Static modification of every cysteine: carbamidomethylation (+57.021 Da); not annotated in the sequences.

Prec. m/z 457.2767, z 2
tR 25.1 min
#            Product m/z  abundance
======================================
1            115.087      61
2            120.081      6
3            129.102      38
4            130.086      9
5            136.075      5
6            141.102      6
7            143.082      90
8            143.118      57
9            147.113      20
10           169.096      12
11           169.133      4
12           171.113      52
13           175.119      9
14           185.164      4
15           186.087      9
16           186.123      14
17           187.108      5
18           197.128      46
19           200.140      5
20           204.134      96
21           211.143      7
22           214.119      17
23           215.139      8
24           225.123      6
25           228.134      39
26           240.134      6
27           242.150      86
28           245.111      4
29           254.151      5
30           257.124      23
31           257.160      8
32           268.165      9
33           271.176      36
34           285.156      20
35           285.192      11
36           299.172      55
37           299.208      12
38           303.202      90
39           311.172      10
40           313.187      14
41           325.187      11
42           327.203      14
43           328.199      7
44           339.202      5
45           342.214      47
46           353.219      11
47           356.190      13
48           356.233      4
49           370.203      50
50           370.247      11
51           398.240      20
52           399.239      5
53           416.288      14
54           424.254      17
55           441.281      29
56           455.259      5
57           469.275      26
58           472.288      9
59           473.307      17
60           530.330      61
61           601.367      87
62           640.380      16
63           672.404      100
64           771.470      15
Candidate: AAVAAGGLVGK - 99%
Elemental formula: C40H72N12O12
Precursor mass error: -0.5 ppm
Bonds covered: 9 of 10
Measured neutral mass: 912.539 Da
Residues whose order the peaks leave open: none
Peak annotations:
147.113 → y1+
204.134 → y2+
303.202 → y3+
416.288 → y4+
473.307 → y5+
530.330 → y6+
601.367 → y7+
672.404 → y8+
771.470 → y9+
143.082 → b2+
242.150 → b3+
313.187 → b4+
129.102 → y1-H2O+
130.086 → y1-NH3+
186.123 → y2-H2O+
187.108 → y2-NH3+
285.192 → y3-H2O+
115.087 → a2+
143.118 → int. AV-CO
171.113 → int. AV
186.087 → int. AGG
228.134 → int. GGL
257.124 → int. AAGG
299.172 → int. VAAG
327.203 → int. GGLV

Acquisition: The fragmentation method was HCD. The sample consists of synthetic peptides.